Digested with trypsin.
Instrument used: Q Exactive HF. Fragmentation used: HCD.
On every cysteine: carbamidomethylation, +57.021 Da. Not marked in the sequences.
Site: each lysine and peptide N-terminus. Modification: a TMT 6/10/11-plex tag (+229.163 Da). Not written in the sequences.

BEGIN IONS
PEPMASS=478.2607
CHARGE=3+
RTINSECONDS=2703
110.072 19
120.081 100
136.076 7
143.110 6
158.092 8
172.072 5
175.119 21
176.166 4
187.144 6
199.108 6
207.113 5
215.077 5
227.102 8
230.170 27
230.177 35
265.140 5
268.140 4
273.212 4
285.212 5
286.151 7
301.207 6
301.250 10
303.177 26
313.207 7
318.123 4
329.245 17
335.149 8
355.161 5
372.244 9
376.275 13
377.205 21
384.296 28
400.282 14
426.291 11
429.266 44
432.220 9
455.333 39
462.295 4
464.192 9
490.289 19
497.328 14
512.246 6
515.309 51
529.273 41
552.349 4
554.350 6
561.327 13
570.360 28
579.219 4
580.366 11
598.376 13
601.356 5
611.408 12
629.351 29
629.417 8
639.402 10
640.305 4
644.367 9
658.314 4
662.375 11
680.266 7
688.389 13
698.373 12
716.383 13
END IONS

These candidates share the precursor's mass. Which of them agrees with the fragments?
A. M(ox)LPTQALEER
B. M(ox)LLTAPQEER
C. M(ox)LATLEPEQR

C fits best.

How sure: 0.99
Explained peaks: 175.119 = y1+, 303.177 = y2+, 432.220 = y3+, 529.273 = y4+, 265.140 = y4++, 658.314 = y5+, 377.205 = b1+, 490.289 = b2+, 561.327 = b3+, 662.375 = b4+, 158.092 = y1-NH3+, 286.151 = y2-NH3+, 512.246 = y4-NH3+, 640.305 = y5-H2O+, 426.291 = b2-CH4SO+, 497.328 = b3-CH4SO+, 598.376 = b4-CH4SO+, 644.367 = b4-H2O+, 462.295 = a2+, 355.161 = internal PEQ, 230.170 = tag ion